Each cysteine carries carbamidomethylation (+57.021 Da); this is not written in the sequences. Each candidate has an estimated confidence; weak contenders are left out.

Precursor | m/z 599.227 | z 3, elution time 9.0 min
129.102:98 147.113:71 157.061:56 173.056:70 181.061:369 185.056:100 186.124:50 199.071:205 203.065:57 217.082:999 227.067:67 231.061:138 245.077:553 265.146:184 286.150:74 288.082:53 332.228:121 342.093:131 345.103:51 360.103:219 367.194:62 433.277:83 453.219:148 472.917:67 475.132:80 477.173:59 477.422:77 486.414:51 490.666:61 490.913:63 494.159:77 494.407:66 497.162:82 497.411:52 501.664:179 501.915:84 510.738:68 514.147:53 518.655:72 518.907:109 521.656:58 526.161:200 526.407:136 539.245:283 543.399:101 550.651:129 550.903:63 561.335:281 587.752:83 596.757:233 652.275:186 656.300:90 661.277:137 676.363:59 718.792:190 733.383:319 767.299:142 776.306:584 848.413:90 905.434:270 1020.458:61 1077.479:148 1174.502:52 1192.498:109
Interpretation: DEDDEDGDGDGDGATGKK - fairly high
Mods: none
Share of listed intensity explained: 69%
Protein: Methionine aminopeptidase 2 (METAP2, P50579)
Observed mass: 1794.659 Da
Order taken from the database: D1-E2, G13-A14, G16-K17
What each peak is:
217.082	a2
776.306	y16^2
245.077	b2
733.383	y8
539.245	y12^2
561.335	y6
905.434	y10
596.757	y13^2
360.103	b3
718.792	y15^2
652.275	y14-18^2
1077.479	y12
453.219	y10^2
767.299	y16-18^2
231.061	internal-DD
661.277	y14^2
342.093	b3-18
332.228	y3
1192.498	y13
129.102	y1-18
848.413	y9
587.752	y13-18^2
433.277	y4
475.132	b4
147.113	y1
173.056	internal-DG
510.738	y11^2
227.067	b2-18
367.194	y8^2
1020.458	y11
676.363	y7
203.065	internal-DD-28
288.082	internal-DGD
1174.502	y13-18
345.103	internal-DGDG
186.124	internal-GK

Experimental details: Organism(s): Homo sapiens. Sample details: material: peripheral blood mononuclear cell nuclear extract; treatment: none (nuclear proteome); extract: nuclear extract, FASP digest; method: label-free, SAX fractionation; fraction: SAX pH 3. Enzyme used for proteolysis: trypsin. Fragmented using HCD.